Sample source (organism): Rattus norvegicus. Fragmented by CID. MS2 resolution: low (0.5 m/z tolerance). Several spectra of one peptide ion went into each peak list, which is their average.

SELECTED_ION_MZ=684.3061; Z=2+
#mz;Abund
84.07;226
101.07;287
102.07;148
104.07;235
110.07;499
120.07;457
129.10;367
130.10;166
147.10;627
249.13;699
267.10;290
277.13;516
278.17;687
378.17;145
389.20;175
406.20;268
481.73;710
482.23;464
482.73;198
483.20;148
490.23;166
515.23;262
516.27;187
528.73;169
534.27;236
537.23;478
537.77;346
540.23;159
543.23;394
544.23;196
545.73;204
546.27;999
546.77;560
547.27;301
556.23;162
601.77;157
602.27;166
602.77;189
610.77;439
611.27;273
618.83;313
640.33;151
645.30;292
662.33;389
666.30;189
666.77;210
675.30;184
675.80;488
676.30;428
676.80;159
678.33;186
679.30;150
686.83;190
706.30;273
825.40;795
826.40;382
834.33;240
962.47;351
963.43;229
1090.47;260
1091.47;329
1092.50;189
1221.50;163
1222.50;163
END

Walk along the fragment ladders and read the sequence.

The 2+ precursor at m/z 684.3061 corresponds to a neutral mass of 1366.598 Da.

y ladder, starting at 19.018 for water plus a proton, read from the C-terminus:
y1 147.10: +128.08 = K/Q
y2 278.17: +131.07 = M
y4 534.27: +256.10 = possibly K/Q + K/Q
y5 662.33: +128.06 = K/Q
y6 825.40: +163.07 = Y
y7 962.47: +137.07 = H
y8 1091.47: +129.00 = E
From the final y ion to the whole peptide (MH+): 276.13 = a gap that could be E + F, or E + M(+15.99), or L/I + Y

b series, reading in from the N-terminus, initial value a proton (1.007):
b2 277.13: +276.12 = a gap that could be E + F, or E + M(+15.99), or L/I + Y
b4 543.23: +266.10 = a gap that could be C + Y, or E + H
b5 706.30: +163.07 = Y
b6 834.33: +128.03 = K/Q
b8 1090.47: +256.14 = possibly K/Q + K/Q
b9 1221.50: +131.03 = M
How far from the last b ion to MH+ minus water? 128.09 = K/Q

The steps fix <gap 276.12>EHY(K/Q)<gap 256.14>M(K/Q), where a mass stands for residues that they leave open.

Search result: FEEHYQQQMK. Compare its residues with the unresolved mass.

FE accounts for the 276.12 gap (calc. 276.111).
QQ accounts for the 256.14 gap (calc. 256.117).
Its calculated mass is 1366.598 Da, and the precursor gives 1366.598.

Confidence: very high, 99%
Labelled peaks:
ion	m/z
y(8)^2+	546.27
y(6)	825.40
y(7)^2+ or b(7)^2+	481.73
a(2)	249.13
y(2)	278.17
y(1)	147.10
b(2)	277.13
imm H	110.07
p-H2O^2+	675.80
y(9)^2+	610.77
b(4)	543.23
y(5)	662.33
y(6) M+1	826.40
y(1)-H2O	129.10
y(7)	962.47
y(8)	1091.47
y(5)-NH3	645.30
b(5)	706.30
b(3) or y(3)	406.20
a(4)	515.23
b(8)	1090.47
b(6)	834.33
y(4)	534.27
imm M	104.07
y(7) M+1	963.43
y(8) M+1	1092.50
a(5)	678.33
y(3)-NH3	389.20
b(9)	1221.50
a(3)	378.17